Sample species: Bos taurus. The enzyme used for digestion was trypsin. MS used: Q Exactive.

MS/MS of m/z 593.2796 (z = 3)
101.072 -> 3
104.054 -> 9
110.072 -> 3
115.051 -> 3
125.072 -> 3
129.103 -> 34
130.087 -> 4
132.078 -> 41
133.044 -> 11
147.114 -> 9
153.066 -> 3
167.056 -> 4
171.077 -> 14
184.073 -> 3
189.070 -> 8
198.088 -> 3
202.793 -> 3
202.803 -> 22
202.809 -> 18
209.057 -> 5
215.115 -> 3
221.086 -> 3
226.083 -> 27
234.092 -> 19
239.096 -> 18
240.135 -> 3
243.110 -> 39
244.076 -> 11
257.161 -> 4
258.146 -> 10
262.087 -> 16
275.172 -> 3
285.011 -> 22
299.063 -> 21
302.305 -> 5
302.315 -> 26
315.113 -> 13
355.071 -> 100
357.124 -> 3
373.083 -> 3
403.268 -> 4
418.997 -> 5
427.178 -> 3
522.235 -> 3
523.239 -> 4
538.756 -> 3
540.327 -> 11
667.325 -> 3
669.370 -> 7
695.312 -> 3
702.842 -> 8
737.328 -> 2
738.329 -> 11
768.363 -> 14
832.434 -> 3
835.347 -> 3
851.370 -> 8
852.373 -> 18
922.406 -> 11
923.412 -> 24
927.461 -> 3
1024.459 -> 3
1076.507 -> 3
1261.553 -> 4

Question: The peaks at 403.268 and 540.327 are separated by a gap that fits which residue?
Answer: A difference of 137.059 is observed; it matches histidine (H), residue mass 137.059.

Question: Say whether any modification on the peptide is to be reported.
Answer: No modifications to list.

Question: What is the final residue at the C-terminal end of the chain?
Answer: Lysine, K.

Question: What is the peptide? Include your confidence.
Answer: NQMAEKDEYEHKQK
Confidence in the match: 0.99

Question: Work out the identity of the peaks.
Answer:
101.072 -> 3 [imm(Q)]
104.054 -> 9 [imm(M)]
110.072 -> 3 [imm(H)]
115.051 -> 3 [none]
125.072 -> 3 [none]
129.103 -> 34 [y_1-H2O]
130.087 -> 4 [y_1-NH3]
132.078 -> 41 [none]
133.044 -> 11 [none]
147.114 -> 9 [y_1]
153.066 -> 3 [none]
167.056 -> 4 [none]
171.077 -> 14 [none]
184.073 -> 3 [none]
189.070 -> 8 [none]
198.088 -> 3 [none]
202.793 -> 3 [none]
202.803 -> 22 [none]
202.809 -> 18 [none]
209.057 -> 5 [none]
215.115 -> 3 [a_2]
221.086 -> 3 [none]
226.083 -> 27 [b_2-NH3]
234.092 -> 19 [none]
239.096 -> 18 [none]
240.135 -> 3 [none]
243.110 -> 39 [b_2]
244.076 -> 11 [none]
257.161 -> 4 [y_2-H2O]
258.146 -> 10 [y_2-NH3]
262.087 -> 16 [none]
275.172 -> 3 [y_2]
285.011 -> 22 [none]
299.063 -> 21 [none]
302.305 -> 5 [none]
302.315 -> 26 [none]
315.113 -> 13 [none]
355.071 -> 100 [none]
357.124 -> 3 [b_3-NH3]
373.083 -> 3 [none]
403.268 -> 4 [y_3]
418.997 -> 5 [none]
427.178 -> 3 [b_4-H2O]
522.235 -> 3 [none]
523.239 -> 4 [none]
538.756 -> 3 [y_8++]
540.327 -> 11 [y_4]
667.325 -> 3 [y_10++]
669.370 -> 7 [y_5]
695.312 -> 3 [none]
702.842 -> 8 [y_11++]
737.328 -> 2 [none]
738.329 -> 11 [none]
768.363 -> 14 [y_12++]
832.434 -> 3 [y_6]
835.347 -> 3 [none]
851.370 -> 8 [none]
852.373 -> 18 [none]
922.406 -> 11 [none]
923.412 -> 24 [none]
927.461 -> 3 [none]
1024.459 -> 3 [none]
1076.507 -> 3 [y_8]
1261.553 -> 4 [none]

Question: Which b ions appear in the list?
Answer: b2.

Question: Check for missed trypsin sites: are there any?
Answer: Cleavage did not occur after K6 and K12; the total is 2.

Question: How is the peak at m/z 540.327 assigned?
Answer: The ion at m/z 540.327 is y_4, corresponding to the last 4 residues (HKQK), charge 1+.

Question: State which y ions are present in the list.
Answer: y1, y2, y3, y4, y5, y6, y8, y10, y11 and y12.